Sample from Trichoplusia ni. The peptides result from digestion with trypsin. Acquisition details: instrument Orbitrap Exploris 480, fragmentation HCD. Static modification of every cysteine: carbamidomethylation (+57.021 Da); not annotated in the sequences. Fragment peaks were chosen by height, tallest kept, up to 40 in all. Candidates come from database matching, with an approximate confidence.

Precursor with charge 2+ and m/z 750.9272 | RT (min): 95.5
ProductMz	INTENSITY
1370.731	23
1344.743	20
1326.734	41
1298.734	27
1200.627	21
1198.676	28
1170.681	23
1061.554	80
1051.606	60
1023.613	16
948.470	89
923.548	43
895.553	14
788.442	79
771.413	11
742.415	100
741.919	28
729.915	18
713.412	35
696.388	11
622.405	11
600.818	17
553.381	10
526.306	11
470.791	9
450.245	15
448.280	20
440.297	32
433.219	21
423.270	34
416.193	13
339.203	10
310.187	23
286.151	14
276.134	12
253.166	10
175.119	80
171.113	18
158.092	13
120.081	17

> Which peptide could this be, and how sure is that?
* IGLRICPLQFQR (0.99)

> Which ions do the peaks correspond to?
m/z 742.415: prec-NH3++
m/z 948.470: y7
m/z 175.119: y1
m/z 1061.554: y8
m/z 788.442: y6
m/z 1051.606: b9
m/z 923.548: b8
m/z 1326.734: b11
m/z 713.412: b6
m/z 423.270: b4-NH3
m/z 440.297: b4
m/z 1198.676: b10
m/z 741.919: prec-H2O++
m/z 1298.734: a11
m/z 1370.731: y11-NH3
m/z 1170.681: a10
m/z 1200.627: y9-NH3
m/z 433.219: y3-NH3
m/z 171.113: b2
m/z 120.081: imm. F
m/z 600.818: y9-NH3++
m/z 1023.613: a9
m/z 450.245: y3
m/z 286.151: y2-NH3
m/z 895.553: a8
m/z 158.092: y1-NH3
m/z 276.134: internal-QF
m/z 526.306: b9++
m/z 696.388: b6-NH3
m/z 771.413: y6-NH3
m/z 339.203: internal-PLQ
m/z 553.381: b5

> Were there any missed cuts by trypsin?
Yes; the enzyme missed 1, after R4.

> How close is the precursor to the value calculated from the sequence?
That is an error of +0.2 ppm, since the calculated m/z is 750.9270.

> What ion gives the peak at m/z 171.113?
m/z 171.113 is due to b2, that is, the first 2 residues (IG), charge 1+.

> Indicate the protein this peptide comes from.
Coatomer subunit alpha (LOC113495443, A0A7E5VNQ1), residues 1227 to 1238.